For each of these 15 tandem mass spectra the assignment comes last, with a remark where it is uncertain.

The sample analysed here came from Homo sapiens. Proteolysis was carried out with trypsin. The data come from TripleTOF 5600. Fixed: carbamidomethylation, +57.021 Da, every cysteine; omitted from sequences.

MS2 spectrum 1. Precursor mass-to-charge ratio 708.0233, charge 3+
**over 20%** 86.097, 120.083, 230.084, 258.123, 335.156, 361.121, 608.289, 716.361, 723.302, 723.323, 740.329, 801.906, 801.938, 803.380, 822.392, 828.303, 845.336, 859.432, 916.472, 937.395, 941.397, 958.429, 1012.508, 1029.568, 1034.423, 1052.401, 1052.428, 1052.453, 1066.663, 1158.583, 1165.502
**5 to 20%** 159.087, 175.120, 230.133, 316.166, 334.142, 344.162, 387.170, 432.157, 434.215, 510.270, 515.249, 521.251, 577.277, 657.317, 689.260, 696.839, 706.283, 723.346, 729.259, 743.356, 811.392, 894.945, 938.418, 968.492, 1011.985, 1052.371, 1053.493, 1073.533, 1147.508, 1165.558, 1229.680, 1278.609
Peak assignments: y1 175.120, y12++ 696.839, y14++ 801.906, y15++ 859.432, y16++ 894.945, y17++ 968.492, y18++ 1011.985, y9-H2O 1012.508, b3-H2O 316.166, imm L/I 86.097, imm F 120.083
Best hit: VSFADPIYQAGLADDIDRR
ID confidence: 90%
Modifications: none | Calculated monoisotopic mass: 2121.0491 Da | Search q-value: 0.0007

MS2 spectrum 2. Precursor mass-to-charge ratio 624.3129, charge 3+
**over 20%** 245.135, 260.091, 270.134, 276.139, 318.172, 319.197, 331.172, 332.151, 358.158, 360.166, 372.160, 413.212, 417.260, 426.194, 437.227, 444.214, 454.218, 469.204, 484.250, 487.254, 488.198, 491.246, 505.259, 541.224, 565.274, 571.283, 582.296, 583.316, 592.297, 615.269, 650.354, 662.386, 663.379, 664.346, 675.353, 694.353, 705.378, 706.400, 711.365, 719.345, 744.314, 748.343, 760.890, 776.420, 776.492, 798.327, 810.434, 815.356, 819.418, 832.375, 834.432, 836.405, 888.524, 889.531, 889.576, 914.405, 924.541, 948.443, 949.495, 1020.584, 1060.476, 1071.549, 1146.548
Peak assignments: y3 413.212, y4 484.250, y5 583.316, y6 711.365, y7 810.434, y11++ 650.354, y6-NH3 694.353, y12-H2O++ 705.378
Best hit: QWEQFQTLVQVAHEK
ID confidence: 90%
Modifications: none | Calculated monoisotopic mass: 1869.9373 Da | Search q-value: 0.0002

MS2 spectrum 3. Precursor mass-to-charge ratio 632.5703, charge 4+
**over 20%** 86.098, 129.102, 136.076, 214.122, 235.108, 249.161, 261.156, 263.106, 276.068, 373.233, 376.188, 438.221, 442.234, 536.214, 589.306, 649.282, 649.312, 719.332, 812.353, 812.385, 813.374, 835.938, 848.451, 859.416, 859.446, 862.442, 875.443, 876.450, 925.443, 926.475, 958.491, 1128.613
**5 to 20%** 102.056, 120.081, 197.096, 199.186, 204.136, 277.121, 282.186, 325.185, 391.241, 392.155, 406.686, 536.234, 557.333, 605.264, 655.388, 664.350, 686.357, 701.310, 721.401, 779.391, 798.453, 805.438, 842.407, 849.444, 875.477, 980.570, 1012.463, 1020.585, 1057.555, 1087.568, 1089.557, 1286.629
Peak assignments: y2 261.156, y3 376.188, y4 536.214, y6 812.353, y6++ 406.686, y7 925.443, y8 1012.463, b2 214.122, b4 442.234, b5 589.306, y1-H2O 129.102, b2-NH3 197.096, b6-NH3 701.310, b15-H2O++ 849.444, imm L/I 86.098, imm E 102.056, imm F 120.081, imm Y 136.076
Best hit: VNIDFEPFKPINTSLYLCDNK
ID confidence: 90%
Modifications: only the fixed ones | Calculated monoisotopic mass: 2526.2465 Da | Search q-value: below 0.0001

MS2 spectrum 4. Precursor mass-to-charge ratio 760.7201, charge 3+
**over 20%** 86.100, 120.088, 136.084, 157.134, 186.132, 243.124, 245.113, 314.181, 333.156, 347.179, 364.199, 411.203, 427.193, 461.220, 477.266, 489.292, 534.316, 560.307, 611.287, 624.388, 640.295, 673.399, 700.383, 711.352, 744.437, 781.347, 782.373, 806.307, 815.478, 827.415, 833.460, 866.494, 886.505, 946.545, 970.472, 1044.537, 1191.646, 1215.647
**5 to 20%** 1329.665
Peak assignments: y5 560.307, y6 673.399, y7 744.437, y8 815.478, y9 886.505, y12 1215.647, b6 711.352, a2 157.134
Best hit: ALDPQWPWAEEAAAALANLSR
ID confidence: 90%
Modifications: none | Calculated monoisotopic mass: 2279.1335 Da | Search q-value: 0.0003

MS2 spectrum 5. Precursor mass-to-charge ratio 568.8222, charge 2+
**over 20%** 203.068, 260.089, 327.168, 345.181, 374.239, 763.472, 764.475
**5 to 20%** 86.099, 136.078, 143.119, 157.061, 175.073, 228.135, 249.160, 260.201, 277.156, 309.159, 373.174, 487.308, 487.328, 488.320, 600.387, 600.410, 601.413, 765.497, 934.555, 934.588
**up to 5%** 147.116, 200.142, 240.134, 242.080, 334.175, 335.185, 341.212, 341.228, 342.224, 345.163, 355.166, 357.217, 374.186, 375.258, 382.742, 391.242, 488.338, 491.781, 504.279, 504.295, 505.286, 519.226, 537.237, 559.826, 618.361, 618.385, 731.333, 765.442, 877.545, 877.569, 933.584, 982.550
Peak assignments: y1 147.116, y2 260.201, y3 374.239, y4 487.328, y5 600.410, y6 763.472, y8 933.584, b2 203.068, b3 260.089, b4 373.174, y3-NH3 357.217, b3-H2O 242.080, b4-H2O 355.166, a2 175.073, a4 345.181, GIY internal 334.175, imm L/I 86.099, imm Y 136.078, y5 isotope 601.413, y6 isotope 764.475, y8 isotope 934.588
Best hit: SDGIYIINLK selected as M+1
ID confidence: 90%
Modifications: none | Calculated monoisotopic mass: 1134.6285 Da

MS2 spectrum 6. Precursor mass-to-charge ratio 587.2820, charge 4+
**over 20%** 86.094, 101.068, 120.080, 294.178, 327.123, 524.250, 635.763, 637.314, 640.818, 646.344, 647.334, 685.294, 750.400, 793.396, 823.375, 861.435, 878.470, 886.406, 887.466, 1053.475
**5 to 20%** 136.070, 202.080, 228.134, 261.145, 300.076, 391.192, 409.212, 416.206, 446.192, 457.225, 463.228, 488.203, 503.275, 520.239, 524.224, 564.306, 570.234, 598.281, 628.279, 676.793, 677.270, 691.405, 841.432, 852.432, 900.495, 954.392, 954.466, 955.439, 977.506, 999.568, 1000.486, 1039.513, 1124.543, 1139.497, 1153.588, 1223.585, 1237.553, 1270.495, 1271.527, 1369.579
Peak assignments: y2 294.178, y3 409.212, y4 524.224, y5 637.314, y6 750.400, y7 878.470, y8 977.506, y14++ 852.432, b2 202.080, b10++ 570.234, b11 1270.495, b11++ 635.763, b12 1369.579, b12++ 685.294, y3-H2O 391.192, y7-NH3 861.435, b3-NH3 300.076, b12-NH3++ 676.793, VQ internal 228.134, LLDD internal 457.225, PNREM internal 628.279, imm L/I 86.094, imm F 120.080
Best hit: NSDPNDPNREMVVQLLDDFK
ID confidence: 99%
Modifications: none | Calculated monoisotopic mass: 2345.0958 Da | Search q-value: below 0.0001

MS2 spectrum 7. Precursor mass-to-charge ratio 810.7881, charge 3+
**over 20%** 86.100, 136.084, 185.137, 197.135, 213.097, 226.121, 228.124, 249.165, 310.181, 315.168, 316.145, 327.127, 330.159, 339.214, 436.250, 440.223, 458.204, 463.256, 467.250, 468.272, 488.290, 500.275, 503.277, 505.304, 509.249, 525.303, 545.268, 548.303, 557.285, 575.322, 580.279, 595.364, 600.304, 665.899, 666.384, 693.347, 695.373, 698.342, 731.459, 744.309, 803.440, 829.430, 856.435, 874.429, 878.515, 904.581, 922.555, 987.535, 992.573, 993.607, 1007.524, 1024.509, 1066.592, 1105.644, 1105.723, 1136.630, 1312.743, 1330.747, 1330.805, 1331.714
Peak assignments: y5 505.304, y7 731.459, y9 992.573, y10 1105.644, y12 1330.747, y12++ 665.899, b8 874.429, y12-H2O 1312.743, b7-NH3 744.309, b8-H2O 856.435, PDN internal 327.127
Best hit: YLSAPDNLLIPQLNFLLSATVK
ID confidence: 90%
Modifications: none | Calculated monoisotopic mass: 2429.3570 Da | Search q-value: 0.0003

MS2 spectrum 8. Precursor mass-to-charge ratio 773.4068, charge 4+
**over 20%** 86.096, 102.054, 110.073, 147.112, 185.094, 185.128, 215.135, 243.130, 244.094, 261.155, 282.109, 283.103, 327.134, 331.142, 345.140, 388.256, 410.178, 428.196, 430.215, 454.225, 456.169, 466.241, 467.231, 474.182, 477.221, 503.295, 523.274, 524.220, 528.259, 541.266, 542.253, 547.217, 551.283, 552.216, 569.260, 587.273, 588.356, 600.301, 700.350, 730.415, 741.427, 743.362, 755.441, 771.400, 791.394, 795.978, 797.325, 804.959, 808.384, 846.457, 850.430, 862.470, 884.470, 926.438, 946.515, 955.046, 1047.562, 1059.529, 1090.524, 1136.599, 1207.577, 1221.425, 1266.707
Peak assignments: y1 147.112, y3 388.256, y11 1266.707, y14++ 804.959, y15++ 862.470, b4 474.182, b5 587.273, b6 700.350, b7 771.400, b8 884.470, b4-H2O 456.169, b5-H2O 569.260, a1 102.054, TDQ internal 345.140, imm L/I 86.096, imm H 110.073
Best hit: ETDQILAINGQALDQTITHQQAISILQK
ID confidence: 90%
Modifications: none | Calculated monoisotopic mass: 3089.6357 Da | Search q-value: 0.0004

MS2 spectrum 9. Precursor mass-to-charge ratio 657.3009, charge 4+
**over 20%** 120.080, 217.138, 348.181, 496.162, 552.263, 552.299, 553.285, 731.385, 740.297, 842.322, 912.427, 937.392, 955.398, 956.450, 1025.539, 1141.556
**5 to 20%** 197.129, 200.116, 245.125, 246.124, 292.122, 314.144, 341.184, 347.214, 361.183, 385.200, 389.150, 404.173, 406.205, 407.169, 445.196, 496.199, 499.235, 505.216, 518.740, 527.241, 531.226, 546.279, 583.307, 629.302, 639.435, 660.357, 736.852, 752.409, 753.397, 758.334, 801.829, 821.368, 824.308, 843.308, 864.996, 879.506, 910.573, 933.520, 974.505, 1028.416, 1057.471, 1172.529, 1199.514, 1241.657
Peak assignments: y3 348.181, y8 912.427, b7 842.322, b8 955.398, b10 1199.514, b7-H2O 824.308, b8-H2O 937.392, DLC internal 389.150, imm F 120.080
Best hit: SQDDQHMLPFWTDLCSIFGSNK
ID confidence: 60%

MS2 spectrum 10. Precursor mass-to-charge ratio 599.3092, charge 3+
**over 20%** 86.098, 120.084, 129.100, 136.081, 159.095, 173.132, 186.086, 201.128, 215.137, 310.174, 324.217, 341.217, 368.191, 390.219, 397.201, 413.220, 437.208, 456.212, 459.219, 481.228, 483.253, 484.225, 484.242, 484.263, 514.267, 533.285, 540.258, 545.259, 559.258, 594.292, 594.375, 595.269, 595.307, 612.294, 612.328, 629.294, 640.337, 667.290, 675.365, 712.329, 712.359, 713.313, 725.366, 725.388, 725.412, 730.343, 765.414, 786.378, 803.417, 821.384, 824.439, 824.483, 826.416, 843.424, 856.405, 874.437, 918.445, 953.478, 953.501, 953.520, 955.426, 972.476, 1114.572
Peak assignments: y2 310.174, y3 397.201, y4 484.242, y5 612.294, y6 725.388, y7 824.439, y8 953.501, b2 186.086, b5 514.267, b6 629.294, b7 730.343, b8 843.424, b9 972.476, y5-H2O 594.292, y5-NH3 595.269, b4-H2O 368.191, b7-H2O 712.329, b7-NH3 713.313, b9-NH3 955.426, VLQ internal 341.217, imm L/I 86.098
Best hit: NASLQDTLEVLQSSYK
ID confidence: 99%
Modifications: none | Calculated monoisotopic mass: 1794.9000 Da | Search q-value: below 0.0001

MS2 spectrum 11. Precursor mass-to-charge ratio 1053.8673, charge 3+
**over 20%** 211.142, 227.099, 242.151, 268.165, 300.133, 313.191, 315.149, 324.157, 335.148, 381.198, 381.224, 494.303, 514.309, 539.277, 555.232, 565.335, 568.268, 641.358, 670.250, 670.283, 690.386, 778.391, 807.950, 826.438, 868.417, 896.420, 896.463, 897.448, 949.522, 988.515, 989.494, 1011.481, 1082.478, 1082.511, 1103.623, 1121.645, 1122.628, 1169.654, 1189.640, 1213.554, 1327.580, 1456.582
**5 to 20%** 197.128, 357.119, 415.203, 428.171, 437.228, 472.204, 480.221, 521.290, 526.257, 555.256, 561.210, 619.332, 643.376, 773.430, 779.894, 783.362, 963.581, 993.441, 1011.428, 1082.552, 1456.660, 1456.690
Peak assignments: y2 335.148, y4 555.232, y5 670.250, y7 896.420, y9 1082.478, y10 1213.554, y11 1327.580, b3 242.151, b4 313.191, b6 539.277, b10 949.522, y8-H2O 993.441, y18-NH3++ 1011.481, b12-H2O 1103.623, PEP internal 324.157
Best hit: IAGAPEPLTVTAPSLTIAENMADLIDGYCR
ID confidence: 90%
Modifications: only the fixed ones | Calculated monoisotopic mass: 3158.5628 Da | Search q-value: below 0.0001

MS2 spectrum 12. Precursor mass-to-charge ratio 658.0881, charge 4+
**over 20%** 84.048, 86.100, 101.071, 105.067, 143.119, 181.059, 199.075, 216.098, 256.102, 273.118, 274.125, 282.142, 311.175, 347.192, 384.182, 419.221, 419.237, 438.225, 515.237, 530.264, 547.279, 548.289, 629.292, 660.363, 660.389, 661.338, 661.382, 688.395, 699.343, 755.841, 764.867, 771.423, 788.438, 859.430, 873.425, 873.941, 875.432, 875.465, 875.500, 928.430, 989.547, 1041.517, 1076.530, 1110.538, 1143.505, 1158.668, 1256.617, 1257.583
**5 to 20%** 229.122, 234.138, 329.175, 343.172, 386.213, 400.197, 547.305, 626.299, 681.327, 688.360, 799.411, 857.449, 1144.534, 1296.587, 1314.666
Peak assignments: y4 419.221, y5 547.279, y6 660.363, y7 788.438, y8 875.465, y8++ 438.225, y11 1158.668, b2 216.098, b3 273.118, b11 1256.617, b14++ 764.867, y5-NH3 530.264, y8-H2O 857.449, y15-H2O++ 799.411, b2-NH3 199.075, b8-H2O 859.430, b10-H2O 1110.538, b14-H2O++ 755.841, imm Q 101.071
Best hit: SQGLSQLYHNQSQGLLSQLQGQSK
ID confidence: 90%
Modifications: none | Calculated monoisotopic mass: 2628.3256 Da | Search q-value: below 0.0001

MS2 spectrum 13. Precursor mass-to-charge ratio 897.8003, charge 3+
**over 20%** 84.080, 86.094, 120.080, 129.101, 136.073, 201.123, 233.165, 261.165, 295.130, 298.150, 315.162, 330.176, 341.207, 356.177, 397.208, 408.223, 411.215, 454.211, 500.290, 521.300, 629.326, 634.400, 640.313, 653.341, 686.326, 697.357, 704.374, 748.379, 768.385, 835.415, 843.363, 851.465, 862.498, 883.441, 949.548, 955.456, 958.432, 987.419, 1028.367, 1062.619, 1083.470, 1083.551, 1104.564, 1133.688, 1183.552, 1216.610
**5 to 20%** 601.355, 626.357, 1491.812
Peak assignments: y3 408.223, y4 521.300, y5 634.400, y7 862.498, y8 949.548, y9 1062.619, y16++ 851.465, y1-H2O 129.101, a2 233.165, imm K-NH3 84.080, imm L/I 86.094, imm F 120.080
Best hit: FLNGEDWKPGALDDALSDILINFK
ID confidence: 90%
Modifications: none | Calculated monoisotopic mass: 2690.3592 Da | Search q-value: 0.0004

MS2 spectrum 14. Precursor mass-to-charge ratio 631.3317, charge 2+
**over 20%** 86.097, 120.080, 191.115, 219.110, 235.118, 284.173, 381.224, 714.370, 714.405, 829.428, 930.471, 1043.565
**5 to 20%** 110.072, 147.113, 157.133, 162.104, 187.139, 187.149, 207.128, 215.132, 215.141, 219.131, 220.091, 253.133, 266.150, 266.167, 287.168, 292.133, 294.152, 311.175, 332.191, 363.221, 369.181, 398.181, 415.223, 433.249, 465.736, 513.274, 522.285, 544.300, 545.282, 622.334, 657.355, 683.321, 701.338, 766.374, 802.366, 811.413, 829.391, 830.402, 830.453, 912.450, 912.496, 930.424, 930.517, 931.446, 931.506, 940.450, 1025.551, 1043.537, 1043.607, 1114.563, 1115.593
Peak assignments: y1 147.113, y2 284.173, y9 930.471, y9++ 465.736, y10 1043.537, y10++ 522.285, b2 219.110, b3 332.191, y9-H2O 912.450, y10-H2O 1025.551, y10-H2O++ 513.274, a2 191.115, precursor-H2O++ 622.334, TL internal 215.141, imm L/I 86.097, imm H 110.072, imm F 120.080
Best hit: AFISSSTLNGHK
ID confidence: 90%
Modifications: none | Calculated monoisotopic mass: 1260.6463 Da | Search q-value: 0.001

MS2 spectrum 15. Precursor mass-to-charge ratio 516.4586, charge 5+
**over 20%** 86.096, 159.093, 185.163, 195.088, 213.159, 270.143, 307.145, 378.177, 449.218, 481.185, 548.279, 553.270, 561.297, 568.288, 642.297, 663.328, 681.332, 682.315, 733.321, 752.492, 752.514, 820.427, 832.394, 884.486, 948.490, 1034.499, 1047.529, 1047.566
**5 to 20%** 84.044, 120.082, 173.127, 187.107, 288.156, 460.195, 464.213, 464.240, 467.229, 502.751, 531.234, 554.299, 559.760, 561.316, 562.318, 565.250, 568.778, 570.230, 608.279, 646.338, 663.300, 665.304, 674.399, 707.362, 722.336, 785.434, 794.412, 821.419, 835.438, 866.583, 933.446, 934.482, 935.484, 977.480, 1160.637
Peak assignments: y4 531.234, y6 733.321, y7 832.394, y8 933.446, y8++ 467.229, y9++ 502.751, y10++ 559.760, b2 213.159, b9 934.482, b10 1047.566, b11 1160.637, y11-NH3++ 608.279, a2 185.163, PMHD internal 481.185, imm L/I 86.096, imm W 159.093
Best hit: IVGAPMHDLLLWNNATVTTCHSK
ID confidence: 90%
Modifications: only the fixed ones | Calculated monoisotopic mass: 2577.2832 Da | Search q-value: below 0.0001